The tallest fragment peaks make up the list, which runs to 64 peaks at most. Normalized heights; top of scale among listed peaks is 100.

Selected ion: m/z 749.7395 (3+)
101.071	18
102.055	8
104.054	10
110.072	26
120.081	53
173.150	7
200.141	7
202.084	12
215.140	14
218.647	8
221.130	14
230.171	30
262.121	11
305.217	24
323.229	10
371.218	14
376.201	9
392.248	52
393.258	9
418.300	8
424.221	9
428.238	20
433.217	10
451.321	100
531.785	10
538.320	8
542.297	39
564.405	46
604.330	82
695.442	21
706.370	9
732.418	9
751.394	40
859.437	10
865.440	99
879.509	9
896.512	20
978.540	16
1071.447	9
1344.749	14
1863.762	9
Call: [TMTpro]-SPDFNLTGSQSNMLK[TMTpro] [almost certain]
Mods: a TMTpro tag on the N-terminus and a TMTpro tag on K15 | Formula: C85[13C]14H161N21[15N]4O31S | Monoisotopic mass: 2246.1862 Da | Precursor error: +4.6 ppm | Explained intensity: 67% | Source protein: Glutamate receptor ionotropic, NMDA 2A (Grin2a, P35436) | Residues: 882-896 | Taxon: Mus musculus
Ion assignments:
- y1, 451.321
- b5, 865.440
- b3, 604.330
- Imm-F, 120.081
- b1, 392.248
- y2, 564.405
- b4, 751.394
- tag ion, 305.217
- y3, 695.442
- y5, 896.512
- Imm-Q, 101.071
- b6, 978.540
- LT internal, 215.140
- SN internal, 202.084
- FN internal, 262.121
- Imm-M, 104.054
- y5-NH3, 879.509

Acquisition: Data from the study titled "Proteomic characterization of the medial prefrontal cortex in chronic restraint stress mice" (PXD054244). Sample origin: Mus musculus. Enzyme used for proteolysis: trypsin. The instrument in this experiment was Orbitrap Fusion Lumos.